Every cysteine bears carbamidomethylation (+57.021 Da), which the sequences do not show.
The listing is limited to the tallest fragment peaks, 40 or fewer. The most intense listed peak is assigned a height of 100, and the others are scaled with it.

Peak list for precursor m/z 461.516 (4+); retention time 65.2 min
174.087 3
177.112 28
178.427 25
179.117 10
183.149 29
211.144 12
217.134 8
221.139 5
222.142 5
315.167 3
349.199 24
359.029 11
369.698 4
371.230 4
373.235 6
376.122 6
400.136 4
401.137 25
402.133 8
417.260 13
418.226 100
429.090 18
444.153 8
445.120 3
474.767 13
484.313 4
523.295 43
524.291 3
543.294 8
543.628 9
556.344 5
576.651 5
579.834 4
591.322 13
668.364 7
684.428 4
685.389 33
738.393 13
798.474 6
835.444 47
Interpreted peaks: y6 at 591.322 | y7 at 738.393 | y7²⁺ at 369.698 | y8 at 835.444 | y8²⁺ at 418.226 | y9²⁺ at 474.767 | y10²⁺ at 523.295 | y10³⁺ at 349.199 | y11²⁺ at 579.834 | b3 at 315.167 | b5 at 556.344 | b6 at 685.389 | b7 at 798.474 | b6-NH3 at 668.364 | a2 at 174.087 | internal IP-CO at 183.149 | internal IP at 211.144 | internal KIE at 371.230 | internal LKIE at 484.313
Candidate sequences:
  NSLKIEIPLPFGGKSSR (prob. 0.99)
Modified residues: none
Chemical formula: C83H139N23O24
Monoisotopic mass: 1842.0363 Da
Cleavages seen: 8 of 16
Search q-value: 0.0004
From protein: Apolipoprotein B-100 (APOB, P04114)
Neutral mass: 1842.035 Da
Order taken from the database: N1-L3, K4-I5, G12-R17

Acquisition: Taxon: Homo sapiens. Sample details: material: synovial fluid, immunoprecipitated; clinical group: rheumatoid arthritis. Proteins were subjected to digestion with trypsin. For these measurements the instrument was Orbitrap Fusion Lumos and fragmentation was done by HCD.